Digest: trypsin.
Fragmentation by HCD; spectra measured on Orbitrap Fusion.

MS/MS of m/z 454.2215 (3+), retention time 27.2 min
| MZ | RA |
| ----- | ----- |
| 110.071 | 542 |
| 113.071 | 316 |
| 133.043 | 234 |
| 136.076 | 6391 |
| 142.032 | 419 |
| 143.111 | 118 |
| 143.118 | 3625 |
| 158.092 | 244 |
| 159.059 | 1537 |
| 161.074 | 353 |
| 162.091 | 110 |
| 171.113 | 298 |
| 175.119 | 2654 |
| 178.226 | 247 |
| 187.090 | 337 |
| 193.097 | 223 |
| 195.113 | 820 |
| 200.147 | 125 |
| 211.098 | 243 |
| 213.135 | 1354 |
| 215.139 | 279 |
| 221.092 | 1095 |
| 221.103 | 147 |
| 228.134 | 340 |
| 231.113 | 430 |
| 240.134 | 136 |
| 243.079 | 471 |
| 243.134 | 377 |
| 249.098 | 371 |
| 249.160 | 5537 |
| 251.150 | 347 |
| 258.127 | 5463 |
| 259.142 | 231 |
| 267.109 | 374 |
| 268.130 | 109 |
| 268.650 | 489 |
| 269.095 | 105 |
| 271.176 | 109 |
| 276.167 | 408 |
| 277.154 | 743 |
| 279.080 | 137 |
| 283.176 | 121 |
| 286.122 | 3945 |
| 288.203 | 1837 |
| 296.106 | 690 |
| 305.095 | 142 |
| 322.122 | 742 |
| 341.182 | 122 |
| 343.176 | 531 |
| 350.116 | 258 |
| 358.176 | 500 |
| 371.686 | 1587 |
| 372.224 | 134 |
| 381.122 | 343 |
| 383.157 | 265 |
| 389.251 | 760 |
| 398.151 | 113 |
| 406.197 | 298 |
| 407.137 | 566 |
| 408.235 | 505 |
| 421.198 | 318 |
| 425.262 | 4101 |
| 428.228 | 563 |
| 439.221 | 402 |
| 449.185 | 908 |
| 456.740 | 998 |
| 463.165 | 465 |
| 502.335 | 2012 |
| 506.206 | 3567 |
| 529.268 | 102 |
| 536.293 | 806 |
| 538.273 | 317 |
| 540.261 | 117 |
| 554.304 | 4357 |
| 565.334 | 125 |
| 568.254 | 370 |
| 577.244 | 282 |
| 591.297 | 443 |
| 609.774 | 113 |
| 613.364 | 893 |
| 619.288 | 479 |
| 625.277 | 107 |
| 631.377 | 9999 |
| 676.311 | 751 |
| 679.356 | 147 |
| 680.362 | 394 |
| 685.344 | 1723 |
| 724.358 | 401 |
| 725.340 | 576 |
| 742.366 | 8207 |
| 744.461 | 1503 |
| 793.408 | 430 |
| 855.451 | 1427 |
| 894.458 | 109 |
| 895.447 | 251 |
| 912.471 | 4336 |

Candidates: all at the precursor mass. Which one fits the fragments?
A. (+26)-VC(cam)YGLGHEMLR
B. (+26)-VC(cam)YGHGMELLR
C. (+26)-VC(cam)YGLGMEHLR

Choice C ((+26)-VC(cam)YGLGMEHLR). How many b and y ions does each candidate match? 16 for A, 10 for B and 19 for C.

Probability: 0.90
Peaks accounted for: 110.07 [immonium H] | 133.04 [immonium C(cam)] | 136.08 [immonium Y] | 143.12 [GL-CO internal] | 158.09 [y1-NH3] | 171.11 [GL internal] | 175.12 [y1] | 193.10 [YG-CO internal] | 213.14 [y3(2+)] | 221.09 [YG internal] | 228.13 [GLG internal] | 249.10 [EH-H2O internal] | 251.15 [HL internal] | 258.13 [a2] | 267.11 [EH internal] | 268.65 [y4-H2O(2+)] | 271.18 [y2-NH3] | 286.12 [b2] | 288.20 [y2] | 343.18 [y5(2+)] | 371.69 [y6(2+)] | 381.12 [C(cam)YG internal] | 398.15 [MEH internal] | 408.24 [y3-NH3] | 425.26 [y3] | 428.23 [y7(2+)] | 449.19 [b3] | 456.74 [y8(2+)] | 506.21 [b4] | 529.27 [y9-H2O(2+)] | 536.29 [y4-H2O] | 538.27 [y9(2+)] | 554.30 [y4] | 591.30 [a5] | 609.77 [y10-NH3(2+)] | 619.29 [b5] | 676.31 [b6] | 685.34 [y5] | 724.36 [y6-H2O] | 725.34 [y6-NH3] | 742.37 [y6] | 855.45 [y7] | 894.46 [y8-H2O] | 895.45 [y8-NH3] | 912.47 [y8]